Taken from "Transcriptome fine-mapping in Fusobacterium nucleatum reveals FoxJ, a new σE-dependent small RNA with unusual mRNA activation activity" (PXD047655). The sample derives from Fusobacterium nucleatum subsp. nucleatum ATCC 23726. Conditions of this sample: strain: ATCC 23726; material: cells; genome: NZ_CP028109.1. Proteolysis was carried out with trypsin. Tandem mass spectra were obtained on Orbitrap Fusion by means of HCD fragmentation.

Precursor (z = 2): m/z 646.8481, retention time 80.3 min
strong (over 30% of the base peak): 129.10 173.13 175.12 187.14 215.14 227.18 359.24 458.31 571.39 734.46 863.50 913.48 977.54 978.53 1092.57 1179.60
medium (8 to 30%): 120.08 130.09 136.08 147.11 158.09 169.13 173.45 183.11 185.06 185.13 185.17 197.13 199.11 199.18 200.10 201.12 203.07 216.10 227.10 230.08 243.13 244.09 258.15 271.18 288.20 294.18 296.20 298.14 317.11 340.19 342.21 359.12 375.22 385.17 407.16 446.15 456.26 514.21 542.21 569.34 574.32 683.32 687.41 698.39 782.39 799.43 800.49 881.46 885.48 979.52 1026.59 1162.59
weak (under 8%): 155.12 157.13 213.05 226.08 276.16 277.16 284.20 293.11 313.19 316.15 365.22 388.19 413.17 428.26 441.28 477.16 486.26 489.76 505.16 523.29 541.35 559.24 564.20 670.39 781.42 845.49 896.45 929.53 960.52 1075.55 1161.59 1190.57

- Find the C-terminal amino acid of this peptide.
  It is arginine (R).

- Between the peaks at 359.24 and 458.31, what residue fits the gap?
  Peak-to-peak difference 99.07; matches valine (V), residue mass 99.07.

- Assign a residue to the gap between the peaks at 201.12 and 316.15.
  The gap equals 115.03 and corresponds to aspartate (D), which has a residue mass of 115.03.

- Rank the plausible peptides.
  LSDNEYLVAIR - confident

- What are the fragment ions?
  734.46 = y6, 571.39 = y5, 175.12 = y1, 359.24 = y3, 458.31 = y4, 977.54 = y8, 1092.57 = y9, 1179.60 = y10, 173.13 = a2, 863.50 = y7, 201.12 = b2, 136.08 = Y immonium, 244.09 = internal-NE, 230.08 = internal-DN, 288.20 = y2, 183.11 = b2-H2O, 446.15 = internal-SDNE, 342.21 = y3-NH3, 1162.59 = y10-NH3, 298.14 = b3-H2O, 317.11 = internal-SDN, 271.18 = y2-NH3, 359.12 = internal-DNE, 203.07 = internal-SD, 185.13 = internal-AI, 407.16 = internal-NEY, 185.06 = internal-SD-H2O, 542.21 = b5-NH3, 216.10 = internal-NE-CO, 158.09 = y1-NH3, 1075.55 = y9-NH3, 157.13 = internal-AI-CO, 845.49 = y7-H2O, 960.52 = y8-NH3, 277.16 = internal-YL, 559.24 = b5, 413.17 = b4-NH3, 226.08 = internal-NE-H2O, 293.11 = internal-EY, 441.28 = y4-NH3, 284.20 = internal-LVA, 316.15 = b3, 1161.59 = y10-H2O

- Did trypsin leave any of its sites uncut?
  Zero missed sites.

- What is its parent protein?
  Peptidase, U32 family (yegQ, D5RCV1), residues 334 to 344.

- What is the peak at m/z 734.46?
  Ion: y6. m/z: 734.46. Corresponds to the last 6 residues (YLVAIR), charge 1+.

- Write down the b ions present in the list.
  b2, b3 and b5.